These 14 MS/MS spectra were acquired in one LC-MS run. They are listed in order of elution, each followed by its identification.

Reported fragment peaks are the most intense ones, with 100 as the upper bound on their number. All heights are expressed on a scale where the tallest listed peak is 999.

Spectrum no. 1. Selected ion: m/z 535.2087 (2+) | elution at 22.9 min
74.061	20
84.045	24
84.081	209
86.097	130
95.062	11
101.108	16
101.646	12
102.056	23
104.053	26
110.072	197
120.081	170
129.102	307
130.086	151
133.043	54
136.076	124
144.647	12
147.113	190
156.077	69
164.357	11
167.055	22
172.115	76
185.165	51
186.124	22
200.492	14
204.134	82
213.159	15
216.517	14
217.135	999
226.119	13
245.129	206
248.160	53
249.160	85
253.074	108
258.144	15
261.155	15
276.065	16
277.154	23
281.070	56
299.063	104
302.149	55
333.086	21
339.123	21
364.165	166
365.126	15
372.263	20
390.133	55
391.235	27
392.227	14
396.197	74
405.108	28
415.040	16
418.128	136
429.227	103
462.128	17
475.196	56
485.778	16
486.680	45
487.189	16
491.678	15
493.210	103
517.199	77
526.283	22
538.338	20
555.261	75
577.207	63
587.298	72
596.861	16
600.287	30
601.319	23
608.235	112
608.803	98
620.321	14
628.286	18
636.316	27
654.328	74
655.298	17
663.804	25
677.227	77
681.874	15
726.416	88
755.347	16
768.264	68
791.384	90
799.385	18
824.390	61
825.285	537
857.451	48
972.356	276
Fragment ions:
y1	147.113
y2	204.134
y3	364.165
y4	493.210
y5	608.235
y6	768.264
y7	825.285
y8	972.356
y8²⁺	486.680
b2	245.129
b3	302.149
b5	577.207
y1-H2O	129.102
y1-NH3	130.086
y2-H2O	186.124
y4-H2O	475.196
a2	217.135
int C(cam)D	276.065
int GC(cam)D	333.086
int FGC(cam)	365.126
int C(cam)DE	405.108
int GC(cam)DE	462.128
imm. E-H2O	84.045
imm. K-NH3	84.081
imm. K	101.108
imm. E	102.056
imm. F	120.081
imm. C(cam)	133.043
Proposed peptide: PFGC(cam)DEC(cam)GK 85%; alternatively something else 15%

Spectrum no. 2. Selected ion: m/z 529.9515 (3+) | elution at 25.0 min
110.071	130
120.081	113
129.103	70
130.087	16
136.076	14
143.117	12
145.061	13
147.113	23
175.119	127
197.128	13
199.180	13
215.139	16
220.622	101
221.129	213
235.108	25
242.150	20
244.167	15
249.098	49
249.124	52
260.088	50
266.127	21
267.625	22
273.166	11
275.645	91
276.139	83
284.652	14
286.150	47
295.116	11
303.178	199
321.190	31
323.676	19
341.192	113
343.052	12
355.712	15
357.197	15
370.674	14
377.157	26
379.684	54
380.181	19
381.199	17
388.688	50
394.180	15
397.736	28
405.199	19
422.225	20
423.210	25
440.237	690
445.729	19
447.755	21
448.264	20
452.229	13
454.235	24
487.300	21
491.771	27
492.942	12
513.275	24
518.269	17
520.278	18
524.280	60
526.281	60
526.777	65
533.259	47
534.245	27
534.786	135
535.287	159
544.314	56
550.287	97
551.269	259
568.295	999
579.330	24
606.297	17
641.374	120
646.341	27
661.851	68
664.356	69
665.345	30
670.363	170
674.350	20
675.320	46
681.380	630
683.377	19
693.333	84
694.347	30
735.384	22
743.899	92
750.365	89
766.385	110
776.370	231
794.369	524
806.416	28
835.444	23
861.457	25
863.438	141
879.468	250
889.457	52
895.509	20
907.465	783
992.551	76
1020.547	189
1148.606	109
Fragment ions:
y1	175.119
y2	303.178
y3	440.237
y3²⁺	220.622
y4	568.295
y4²⁺	284.652
y5	681.380
y5²⁺	341.192
y6²⁺	397.736
y7	895.509
y7²⁺	448.264
y8²⁺	491.771
y9²⁺	535.287
y11²⁺	670.363
y12²⁺	743.899
b2	249.124
b5	606.297
b6	693.333
b7	794.369
b8	907.465
b8²⁺	454.235
b9	1020.547
b10	1148.606
y2-NH3	286.150
y3-H2O	422.225
y3-NH3	423.210
y4-H2O	550.287
y4-NH3	551.269
y4-NH3²⁺	276.139
y5-NH3	664.356
y9-H2O²⁺	526.281
y9-NH3²⁺	526.777
y11-NH3²⁺	661.851
y12-NH3²⁺	735.384
b6-H2O	675.320
b7-H2O	776.370
b7-H2O²⁺	388.688
b8-H2O	889.457
b8-NH3²⁺	445.729
a2	221.129
a7	766.385
a8	879.468
a9	992.551
precursor-NH3³⁺	524.280
int TL-H2O	197.128
int TL	215.139
int IQ	242.150
int QH	266.127
int QHQ	394.180
imm. H	110.071
imm. F	120.081
Proposed peptide: TFNRSSTLIQHQR 99%

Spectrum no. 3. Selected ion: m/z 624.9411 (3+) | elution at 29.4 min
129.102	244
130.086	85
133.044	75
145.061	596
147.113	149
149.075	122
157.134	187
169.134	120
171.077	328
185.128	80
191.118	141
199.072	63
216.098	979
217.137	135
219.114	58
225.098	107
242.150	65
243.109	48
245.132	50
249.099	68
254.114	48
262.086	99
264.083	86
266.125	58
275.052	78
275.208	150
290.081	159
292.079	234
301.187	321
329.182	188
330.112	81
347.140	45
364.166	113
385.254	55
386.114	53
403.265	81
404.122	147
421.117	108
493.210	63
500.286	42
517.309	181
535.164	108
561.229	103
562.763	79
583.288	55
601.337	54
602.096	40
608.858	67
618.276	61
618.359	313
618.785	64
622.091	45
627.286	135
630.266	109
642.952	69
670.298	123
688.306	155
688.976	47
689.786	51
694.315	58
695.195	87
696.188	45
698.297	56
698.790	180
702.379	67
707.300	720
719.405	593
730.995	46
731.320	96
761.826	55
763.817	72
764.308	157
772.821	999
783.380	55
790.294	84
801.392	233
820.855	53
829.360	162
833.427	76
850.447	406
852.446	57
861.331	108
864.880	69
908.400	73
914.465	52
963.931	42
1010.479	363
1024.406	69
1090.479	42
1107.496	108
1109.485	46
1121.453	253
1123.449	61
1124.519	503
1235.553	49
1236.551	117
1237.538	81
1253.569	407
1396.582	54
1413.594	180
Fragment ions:
y1	147.113
y2	275.208
y3	403.265
y4	517.309
y5	618.359
y6	719.405
y7	850.447
y8	1010.479
y9	1124.519
y9²⁺	562.763
y10	1253.569
y10²⁺	627.286
y11	1413.594
y11²⁺	707.300
y12²⁺	772.821
y13²⁺	829.360
y14²⁺	864.880
b2	145.061
b3	216.098
b4	329.182
y1-H2O	129.102
y1-NH3	130.086
y3-H2O	385.254
y4-NH3	500.286
y5-NH3	601.337
y6-NH3	702.379
y7-NH3	833.427
y9-NH3	1107.496
y10-H2O	1235.553
y10-H2O²⁺	618.276
y11-H2O²⁺	698.297
y11-NH3²⁺	698.790
y12-H2O²⁺	763.817
y12-NH3²⁺	764.308
y13-NH3²⁺	820.855
a4	301.187
int AI-CO	157.134
int AI	185.128
int IM-CO	217.137
int GAI	242.150
int NQ	243.109
int IM	245.132
int C(cam)E-CO	262.086
int MC(cam)-CO	264.083
int C(cam)E	290.081
int MC(cam)	292.079
int C(cam)EN-H2O	386.114
int C(cam)EN	404.122
int MC(cam)EN	535.164
imm. C(cam)	133.044
Proposed peptide: SGAIMC(cam)ENC(cam)MTTNQKK 99%

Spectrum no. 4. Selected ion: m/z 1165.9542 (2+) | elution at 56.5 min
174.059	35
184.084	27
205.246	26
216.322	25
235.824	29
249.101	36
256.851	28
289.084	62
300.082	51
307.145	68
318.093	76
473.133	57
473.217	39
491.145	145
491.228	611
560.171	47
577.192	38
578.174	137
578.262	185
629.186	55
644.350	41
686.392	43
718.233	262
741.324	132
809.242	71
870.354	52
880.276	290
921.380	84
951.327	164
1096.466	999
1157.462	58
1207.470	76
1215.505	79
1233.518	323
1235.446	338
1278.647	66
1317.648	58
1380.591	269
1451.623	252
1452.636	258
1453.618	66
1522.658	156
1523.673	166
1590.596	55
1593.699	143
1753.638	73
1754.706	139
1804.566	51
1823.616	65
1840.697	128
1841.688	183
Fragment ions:
y2	307.145
y4	491.228
y5	578.262
y6	741.324
y7	870.354
y9	1096.466
y10	1233.518
y11	1380.591
y12	1451.623
y13	1522.658
y14	1593.699
b1	174.059
b2	289.084
b4	491.145
b5	578.174
b7	809.242
b8	880.276
b9	951.327
b11	1235.446
b14	1590.596
b15	1753.638
b16	1840.697
y4-H2O	473.217
y10-H2O	1215.505
b4-H2O	473.133
b5-H2O	560.171
precursor-NH3²⁺	1157.462
int DSD-H2O	300.082
int DSD	318.093
y12 M+1	1452.636
y13 M+1	1523.673
b16 M+1	1841.688
Proposed peptide: (ac)-MDSDSC(cam)AAAFHPEEYSPSC(cam)K 99%

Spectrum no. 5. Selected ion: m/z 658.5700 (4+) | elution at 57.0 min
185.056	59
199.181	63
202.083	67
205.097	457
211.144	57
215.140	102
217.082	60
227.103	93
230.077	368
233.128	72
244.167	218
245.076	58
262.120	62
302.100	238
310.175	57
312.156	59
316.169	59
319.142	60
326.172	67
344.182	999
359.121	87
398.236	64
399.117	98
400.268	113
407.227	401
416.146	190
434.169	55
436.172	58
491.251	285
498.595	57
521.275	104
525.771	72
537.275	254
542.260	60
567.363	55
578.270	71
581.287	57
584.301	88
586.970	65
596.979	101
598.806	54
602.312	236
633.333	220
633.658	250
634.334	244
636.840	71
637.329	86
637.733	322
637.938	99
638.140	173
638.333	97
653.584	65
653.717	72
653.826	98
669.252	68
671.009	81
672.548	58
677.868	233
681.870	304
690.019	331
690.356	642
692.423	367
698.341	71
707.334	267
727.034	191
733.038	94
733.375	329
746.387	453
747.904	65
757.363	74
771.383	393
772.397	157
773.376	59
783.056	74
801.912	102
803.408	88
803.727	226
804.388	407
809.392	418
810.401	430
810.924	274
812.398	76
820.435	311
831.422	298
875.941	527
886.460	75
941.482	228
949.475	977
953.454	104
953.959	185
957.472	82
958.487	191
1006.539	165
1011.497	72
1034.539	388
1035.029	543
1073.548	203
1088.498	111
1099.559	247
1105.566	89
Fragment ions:
y2	310.175
y3	407.227
y4	521.275
y6	707.334
y7	820.435
y8	957.472
y11²⁺	677.868
y12²⁺	746.387
y14²⁺	875.941
y14³⁺	584.301
y15²⁺	949.475
y15³⁺	633.333
y16³⁺	671.009
y17²⁺	1034.539
y17³⁺	690.019
y18³⁺	733.038
y19³⁺	771.383
y20³⁺	809.392
b2	205.097
b3	319.142
b4	434.169
y7-NH3	803.408
y13-NH3²⁺	801.912
b16-H2O²⁺	953.454
b16-NH3²⁺	953.959
precursor-H2O⁴⁺	653.826
int DEG	302.100
int NDE	359.121
y17³⁺ M+1	690.356
y18³⁺ M+1	733.375
Proposed peptide: GFNDEGIFMQHQRIHIGENPYK with an M+1 precursor 90%

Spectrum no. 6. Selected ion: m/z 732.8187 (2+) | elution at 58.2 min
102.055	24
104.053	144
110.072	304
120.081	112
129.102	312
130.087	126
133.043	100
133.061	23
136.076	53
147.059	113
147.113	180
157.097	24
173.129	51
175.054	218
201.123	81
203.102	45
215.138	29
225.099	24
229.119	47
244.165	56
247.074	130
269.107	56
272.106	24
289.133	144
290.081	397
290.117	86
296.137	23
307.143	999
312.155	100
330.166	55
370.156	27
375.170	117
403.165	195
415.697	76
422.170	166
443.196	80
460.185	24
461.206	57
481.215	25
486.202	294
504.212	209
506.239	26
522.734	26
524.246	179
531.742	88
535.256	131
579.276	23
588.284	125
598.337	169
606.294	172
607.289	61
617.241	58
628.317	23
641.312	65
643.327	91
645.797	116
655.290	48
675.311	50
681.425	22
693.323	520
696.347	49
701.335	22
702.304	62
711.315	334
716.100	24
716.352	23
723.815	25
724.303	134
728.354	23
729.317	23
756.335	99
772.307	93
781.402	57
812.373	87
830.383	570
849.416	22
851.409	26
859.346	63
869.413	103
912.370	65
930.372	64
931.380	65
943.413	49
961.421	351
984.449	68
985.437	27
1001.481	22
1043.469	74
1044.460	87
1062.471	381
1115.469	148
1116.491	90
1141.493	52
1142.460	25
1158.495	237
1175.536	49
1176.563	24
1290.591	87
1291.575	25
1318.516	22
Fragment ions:
y1	147.113
y2	307.143
y3	422.170
y4	535.256
y5	606.294
y6	693.323
y7	830.383
y7²⁺	415.697
y8	961.421
y8²⁺	481.215
y9	1062.471
y9²⁺	531.742
y10²⁺	588.284
y11	1290.591
y11²⁺	645.797
b1	175.054
b2	290.081
b3	403.165
b4	504.212
b6	772.307
b7	859.346
b8	930.372
b9	1043.469
b10	1158.495
b11	1318.516
y1-H2O	129.102
y1-NH3	130.087
y2-H2O	289.133
y2-NH3	290.117
y6-H2O	675.311
y7-H2O	812.373
y8-H2O	943.413
y9-H2O	1044.460
y9-H2O²⁺	522.734
y10-H2O²⁺	579.276
b4-H2O	486.202
b5-H2O	617.241
b8-H2O	912.370
a1	147.059
a3	375.170
precursor-H2O²⁺	723.815
precursor-NH3²⁺	724.303
int DL-CO	201.123
int LT	215.138
int HS	225.099
int DL	229.119
int MH	269.107
int HSA	296.137
int DLT-H2O	312.155
int DLT	330.166
int TMH	370.156
int ALDC(cam)	460.185
int DLTM	461.206
imm. M	104.053
imm. H	110.072
imm. C(cam)	133.043
b8 M+1	931.380
Proposed peptide: (carb)-MDLTMHSALDC(cam)K 99%

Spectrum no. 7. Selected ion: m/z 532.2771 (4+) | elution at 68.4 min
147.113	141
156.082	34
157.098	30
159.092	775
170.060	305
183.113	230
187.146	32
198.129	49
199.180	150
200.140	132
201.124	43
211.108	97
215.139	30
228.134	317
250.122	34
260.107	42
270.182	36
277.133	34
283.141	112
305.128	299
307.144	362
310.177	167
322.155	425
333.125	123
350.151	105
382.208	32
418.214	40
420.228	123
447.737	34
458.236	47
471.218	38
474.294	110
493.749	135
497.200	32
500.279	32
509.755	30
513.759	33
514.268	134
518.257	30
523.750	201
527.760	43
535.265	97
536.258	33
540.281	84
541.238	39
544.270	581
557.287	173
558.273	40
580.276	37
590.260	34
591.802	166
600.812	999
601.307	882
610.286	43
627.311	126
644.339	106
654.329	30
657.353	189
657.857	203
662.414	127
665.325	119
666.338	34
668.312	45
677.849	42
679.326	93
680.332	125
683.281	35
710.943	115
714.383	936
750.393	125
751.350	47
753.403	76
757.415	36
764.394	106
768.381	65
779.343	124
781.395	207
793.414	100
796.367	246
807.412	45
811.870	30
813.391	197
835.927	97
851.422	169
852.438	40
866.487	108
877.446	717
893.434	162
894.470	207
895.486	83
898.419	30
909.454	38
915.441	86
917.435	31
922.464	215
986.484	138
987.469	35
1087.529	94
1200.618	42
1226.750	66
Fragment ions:
y1	147.113
y2	307.144
y3	420.228
y4	557.287
y7	915.441
y8	986.484
y8²⁺	493.749
y9	1087.529
y9²⁺	544.270
y10	1200.618
y10²⁺	600.812
y11²⁺	657.353
y12²⁺	750.393
y13²⁺	807.412
y14²⁺	835.927
y15²⁺	893.434
b2	228.134
b6	627.311
b7	813.391
y7-NH3	898.419
y9-H2O²⁺	535.265
y10-H2O²⁺	591.802
b2-NH3	211.108
b6-NH3	610.286
b7-NH3	796.367
b8-NH3	909.454
a2	200.140
int LT-CO	187.146
int LT	215.139
imm. W	159.092
y11²⁺ M+1	657.857
Proposed peptide: LNLN(deam)GNWLLTASRDHLC(cam)K 99%

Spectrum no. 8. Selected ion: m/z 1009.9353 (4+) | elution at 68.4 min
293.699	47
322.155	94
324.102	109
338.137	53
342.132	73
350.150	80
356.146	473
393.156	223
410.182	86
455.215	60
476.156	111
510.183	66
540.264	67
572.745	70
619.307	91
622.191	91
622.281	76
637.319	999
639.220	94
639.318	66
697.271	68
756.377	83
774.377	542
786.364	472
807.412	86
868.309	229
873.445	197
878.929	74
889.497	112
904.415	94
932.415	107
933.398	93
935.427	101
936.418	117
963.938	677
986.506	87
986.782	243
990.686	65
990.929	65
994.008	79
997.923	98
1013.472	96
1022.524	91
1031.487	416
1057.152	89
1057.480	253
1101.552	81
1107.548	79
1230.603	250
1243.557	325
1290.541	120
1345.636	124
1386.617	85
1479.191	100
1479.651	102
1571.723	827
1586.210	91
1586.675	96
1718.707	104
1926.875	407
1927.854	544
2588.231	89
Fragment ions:
y4	540.264
y5	637.319
y6	774.377
y7	873.445
y9	1101.552
y10	1230.603
y11	1345.636
y13	1571.723
y13²⁺	786.364
y16	1926.875
y16²⁺	963.938
y17²⁺	1013.472
y24²⁺	1479.191
y26³⁺	1057.152
b2	393.156
b6	868.309
y5-H2O	619.307
y6-H2O	756.377
int YC(cam)	324.102
int PEE-H2O	338.137
int PED	342.132
int PEE	356.146
int EVPE	455.215
int C(cam)SNN	476.156
int PEEPED	697.271
y26³⁺ M+1	1057.480
Proposed peptide: (carb)-WYC(cam)SNNPDPQFRNC(cam)EVPEEPEDEDLVHPTYEK 90%

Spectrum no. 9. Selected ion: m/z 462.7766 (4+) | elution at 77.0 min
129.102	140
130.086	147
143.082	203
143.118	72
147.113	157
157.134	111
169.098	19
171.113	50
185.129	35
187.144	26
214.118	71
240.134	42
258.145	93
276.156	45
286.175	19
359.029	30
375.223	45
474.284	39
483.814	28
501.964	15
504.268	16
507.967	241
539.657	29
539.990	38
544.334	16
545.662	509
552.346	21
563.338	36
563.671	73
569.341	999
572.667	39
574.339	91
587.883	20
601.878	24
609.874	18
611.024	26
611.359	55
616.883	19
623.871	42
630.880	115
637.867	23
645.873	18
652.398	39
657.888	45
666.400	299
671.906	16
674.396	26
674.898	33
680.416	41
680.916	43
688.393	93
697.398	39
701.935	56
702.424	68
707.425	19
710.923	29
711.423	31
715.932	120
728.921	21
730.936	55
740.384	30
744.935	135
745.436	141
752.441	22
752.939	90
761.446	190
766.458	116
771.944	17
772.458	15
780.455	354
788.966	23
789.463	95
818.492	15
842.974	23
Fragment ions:
y1	147.113
y2	276.156
y3	375.223
y4	504.268
y12²⁺	710.923
y12³⁺	474.284
y13²⁺	761.446
y13³⁺	507.967
y14³⁺	545.662
y15³⁺	569.341
b1	143.082
b2	214.118
y1-H2O	129.102
y1-NH3	130.086
y2-H2O	258.145
y11-NH3²⁺	645.873
y13-H2O²⁺	752.441
y13-NH3²⁺	752.939
b13-NH3²⁺	728.921
b15-NH3²⁺	842.974
int AL-CO	157.134
int AL	185.129
int ALT	286.175
y12²⁺ M+1	711.423
Proposed peptide: (carb)-VALTLARLARHVEVEK 99%

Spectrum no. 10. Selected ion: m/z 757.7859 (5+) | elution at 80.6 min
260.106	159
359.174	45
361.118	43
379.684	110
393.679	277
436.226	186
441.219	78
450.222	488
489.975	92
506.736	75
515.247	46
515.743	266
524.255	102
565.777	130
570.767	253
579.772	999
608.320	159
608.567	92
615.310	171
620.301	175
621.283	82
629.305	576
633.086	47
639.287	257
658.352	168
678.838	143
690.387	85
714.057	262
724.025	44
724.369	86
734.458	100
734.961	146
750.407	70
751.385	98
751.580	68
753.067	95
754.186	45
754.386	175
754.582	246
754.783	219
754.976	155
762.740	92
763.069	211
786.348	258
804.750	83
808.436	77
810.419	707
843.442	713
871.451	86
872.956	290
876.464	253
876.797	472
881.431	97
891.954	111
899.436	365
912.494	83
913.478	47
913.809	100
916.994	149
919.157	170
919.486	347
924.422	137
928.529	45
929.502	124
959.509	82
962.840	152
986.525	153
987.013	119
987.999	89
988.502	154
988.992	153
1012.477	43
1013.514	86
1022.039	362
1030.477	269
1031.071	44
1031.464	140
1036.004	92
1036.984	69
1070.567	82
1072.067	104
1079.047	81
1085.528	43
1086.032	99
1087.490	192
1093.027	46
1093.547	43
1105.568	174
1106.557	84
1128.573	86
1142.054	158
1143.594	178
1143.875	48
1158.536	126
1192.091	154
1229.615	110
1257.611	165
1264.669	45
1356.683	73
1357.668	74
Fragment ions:
y13²⁺	734.458
y13³⁺	489.975
y18³⁺	690.387
y19³⁺	714.057
y21³⁺	810.419
y22²⁺	1264.669
y22³⁺	843.442
y23³⁺	876.464
y24³⁺	919.157
y25³⁺	962.840
b5	639.287
b6	786.348
b6²⁺	393.679
b7	899.436
b7²⁺	450.222
b8	1030.477
b8²⁺	515.743
b9	1158.536
b9²⁺	579.772
b10	1257.611
b10²⁺	629.305
b11	1356.683
b11²⁺	678.838
b5-H2O	621.283
b7-H2O	881.431
b7-H2O²⁺	441.219
b8-H2O	1012.477
b8-H2O²⁺	506.736
b9-H2O²⁺	570.767
b10-H2O²⁺	620.301
a10	1229.615
precursor-H2O⁵⁺	754.186
precursor-NH3⁵⁺	754.386
int MQ	260.106
int MQV	359.174
int C(cam)EA	361.118
y13²⁺ M+1	734.961
precursor-NH3⁵⁺ M+1	754.582
precursor-NH3⁵⁺ M+2	754.783
y23³⁺ M+1	876.797
y24³⁺ M+1	919.486
Proposed peptide: ESERHFIMQVVC(cam)EATQC(cam)PDTRVRVAALQNLVK 90%

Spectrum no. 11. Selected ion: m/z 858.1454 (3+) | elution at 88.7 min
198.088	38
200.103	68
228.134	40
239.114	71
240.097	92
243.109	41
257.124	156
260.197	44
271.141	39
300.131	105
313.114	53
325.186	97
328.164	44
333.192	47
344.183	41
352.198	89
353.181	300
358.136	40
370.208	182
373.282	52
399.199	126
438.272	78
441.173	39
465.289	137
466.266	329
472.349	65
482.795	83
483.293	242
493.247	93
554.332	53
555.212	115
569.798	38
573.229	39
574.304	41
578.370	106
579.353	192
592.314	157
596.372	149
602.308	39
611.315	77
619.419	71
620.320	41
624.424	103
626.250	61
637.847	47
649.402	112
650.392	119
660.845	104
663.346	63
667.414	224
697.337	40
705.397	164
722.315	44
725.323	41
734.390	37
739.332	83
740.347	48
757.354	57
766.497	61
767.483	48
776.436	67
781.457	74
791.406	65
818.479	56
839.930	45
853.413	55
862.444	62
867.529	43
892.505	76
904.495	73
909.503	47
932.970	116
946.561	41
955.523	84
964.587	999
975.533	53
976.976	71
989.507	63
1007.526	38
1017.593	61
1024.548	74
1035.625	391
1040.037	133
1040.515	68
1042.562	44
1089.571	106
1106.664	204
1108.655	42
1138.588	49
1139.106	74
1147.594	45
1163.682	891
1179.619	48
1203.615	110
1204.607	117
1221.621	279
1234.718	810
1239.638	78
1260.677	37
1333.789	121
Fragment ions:
y2	260.197
y3	373.282
y4	472.349
y5	619.419
y7	867.529
y8	964.587
y8²⁺	482.795
y9	1035.625
y10	1106.664
y11	1163.682
y12	1234.718
y13	1333.789
b2	257.124
b3	370.208
b4	483.293
b5	596.372
b6	667.414
b7	781.457
b9	1024.548
b11	1138.588
b12	1239.638
b2-H2O	239.114
b2-NH3	240.097
b3-H2O	352.198
b3-NH3	353.181
b4-NH3	466.266
b5-H2O	578.370
b5-NH3	579.353
b6-H2O	649.402
b6-NH3	650.392
b9-NH3	1007.526
b12-H2O	1221.621
int AGA	200.103
int VAG	228.134
int NQ	243.109
int AGAA	271.141
int NQD	358.136
int PTFF	493.247
int PTFFV	592.314
int PTFFVI	705.397
Proposed peptide: QQIILANQDGGTVAGAAPTFFVILK 99%

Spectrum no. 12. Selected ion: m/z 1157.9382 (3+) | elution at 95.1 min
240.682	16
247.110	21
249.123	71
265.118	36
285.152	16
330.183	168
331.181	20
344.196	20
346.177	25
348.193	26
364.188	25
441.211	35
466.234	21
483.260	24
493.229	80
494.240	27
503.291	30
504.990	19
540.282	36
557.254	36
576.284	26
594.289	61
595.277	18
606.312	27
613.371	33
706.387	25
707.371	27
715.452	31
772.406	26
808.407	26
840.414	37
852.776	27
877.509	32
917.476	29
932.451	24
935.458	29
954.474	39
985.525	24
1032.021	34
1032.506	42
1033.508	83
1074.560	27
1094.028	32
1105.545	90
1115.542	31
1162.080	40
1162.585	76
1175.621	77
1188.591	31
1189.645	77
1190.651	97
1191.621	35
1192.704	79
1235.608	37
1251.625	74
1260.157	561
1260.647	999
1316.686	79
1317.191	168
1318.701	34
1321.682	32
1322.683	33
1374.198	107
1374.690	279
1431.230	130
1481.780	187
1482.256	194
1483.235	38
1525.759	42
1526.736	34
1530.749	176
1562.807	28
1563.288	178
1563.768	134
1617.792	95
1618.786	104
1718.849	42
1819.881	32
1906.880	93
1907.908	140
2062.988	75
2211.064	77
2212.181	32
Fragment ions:
y4	503.291
y6	715.452
y9	1074.560
y10	1175.621
y13	1530.749
y14	1617.792
y15	1718.849
y16	1819.881
y17	1906.880
y19	2062.988
y19²⁺	1032.021
y20²⁺	1105.545
y21²⁺	1162.080
y23²⁺	1260.157
y24²⁺	1316.686
y25²⁺	1374.198
y28²⁺	1562.807
b2	249.123
b3	348.193
b7	840.414
b28²⁺	1563.288
y23-NH3²⁺	1251.625
b3-H2O	330.183
b5-H2O	594.289
b6-H2O	707.371
b29-H2O²⁺	1618.786
int TVY-H2O	346.177
int TVY	364.188
int YTLD	493.229
int PVLFGV	613.371
y21²⁺ M+1	1162.585
y24²⁺ M+1	1317.191
y25²⁺ M+1	1374.690
Proposed peptide: FTVYTLDIPVLFGVSTTSPEETC(cam)AQVIREAK 90%

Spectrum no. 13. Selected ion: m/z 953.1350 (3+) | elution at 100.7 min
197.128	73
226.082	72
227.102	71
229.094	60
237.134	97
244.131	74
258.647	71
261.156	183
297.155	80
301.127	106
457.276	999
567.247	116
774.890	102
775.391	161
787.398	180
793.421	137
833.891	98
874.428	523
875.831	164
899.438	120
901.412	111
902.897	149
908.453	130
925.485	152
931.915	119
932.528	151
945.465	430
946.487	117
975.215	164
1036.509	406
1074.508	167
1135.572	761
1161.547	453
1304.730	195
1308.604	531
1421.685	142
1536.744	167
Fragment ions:
y2	261.156
y4	457.276
y7	787.398
y8	874.428
y9	945.465
y10	1074.508
y11	1161.547
y12	1308.604
y13	1421.685
b2	237.134
b5	567.247
b7	793.421
b8	908.453
b9	1036.509
b10	1135.572
b13²⁺	774.890
y2-NH3	244.131
int PV	197.128
int EP	227.102
b13²⁺ M+1	775.391
Proposed peptide: VHNESILDQVWNIFSEASNSEPVNK with an M+1 precursor 90%

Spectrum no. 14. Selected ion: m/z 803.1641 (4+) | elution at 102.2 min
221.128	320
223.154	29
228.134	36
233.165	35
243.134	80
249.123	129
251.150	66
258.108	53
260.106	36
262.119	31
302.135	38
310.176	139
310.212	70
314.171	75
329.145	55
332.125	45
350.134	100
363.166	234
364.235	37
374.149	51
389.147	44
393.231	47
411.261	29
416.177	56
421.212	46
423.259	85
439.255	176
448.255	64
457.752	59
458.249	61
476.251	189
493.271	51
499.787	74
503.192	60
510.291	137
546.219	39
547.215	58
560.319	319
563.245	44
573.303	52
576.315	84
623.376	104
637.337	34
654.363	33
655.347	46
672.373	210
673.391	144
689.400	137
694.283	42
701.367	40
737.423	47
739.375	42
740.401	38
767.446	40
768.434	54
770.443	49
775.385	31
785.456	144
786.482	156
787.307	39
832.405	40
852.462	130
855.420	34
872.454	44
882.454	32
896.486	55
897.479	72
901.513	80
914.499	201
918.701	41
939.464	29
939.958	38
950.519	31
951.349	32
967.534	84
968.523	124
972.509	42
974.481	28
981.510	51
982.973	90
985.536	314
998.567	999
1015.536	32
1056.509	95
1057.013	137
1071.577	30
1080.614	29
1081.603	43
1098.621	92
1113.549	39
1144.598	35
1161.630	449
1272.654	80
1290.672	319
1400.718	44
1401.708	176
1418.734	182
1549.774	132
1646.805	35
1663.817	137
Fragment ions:
y2	310.176
y3	423.259
y4	560.319
y6	786.482
y7	901.513
y8	998.567
y8²⁺	499.787
y9	1161.630
y10	1290.672
y11	1418.734
y12	1549.774
y12²⁺	775.385
y13	1663.817
y13²⁺	832.405
y15²⁺	939.464
y16²⁺	982.973
y17²⁺	1056.509
b2	249.123
b3	363.166
b4	476.251
b5	573.303
b6	672.373
b7	785.456
b8	914.499
b9	985.536
b10	1098.621
y9-NH3	1144.598
y10-H2O	1272.654
y11-H2O	1400.718
y11-NH3	1401.708
b6-H2O	654.363
b6-NH3	655.347
b7-H2O	767.446
b7-NH3	768.434
b8-H2O	896.486
b8-NH3	897.479
b10-H2O	1080.614
a2	221.128
a4	448.255
int IH-CO	223.154
int NL	228.134
int LE	243.134
int IH	251.150
int QE	258.108
int MQ	260.106
int FN	262.119
int SDV	302.135
int LPV	310.212
int LEA	314.171
int DVN	329.145
int FSD-H2O	332.125
int FSD	350.134
int LIH	364.235
int NMQ	374.149
int MQE	389.147
int SDVN	416.177
int PVLE	439.255
int NMQE	503.192
int PVLEA	510.291
int PDLIH	576.315
int PVLEAL	623.376
int PDLIHI	689.400
y15²⁺ M+1	939.958
y17²⁺ M+1	1057.013
Proposed peptide: TFNLPVLEALFSDVNMQEYPDLIHIYK 99%

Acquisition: Origin (species): Homo sapiens. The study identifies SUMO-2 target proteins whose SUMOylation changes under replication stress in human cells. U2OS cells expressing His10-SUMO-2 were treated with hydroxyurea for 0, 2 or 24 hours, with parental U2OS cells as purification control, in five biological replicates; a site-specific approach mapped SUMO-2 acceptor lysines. Experimental condition: strain: U2OS; treatment: untreated; time: 0 h; extract: His10-SUMO-2 conjugate purification (denaturing). enzyme=trypsin. The peptide ions were fragmented by HCD.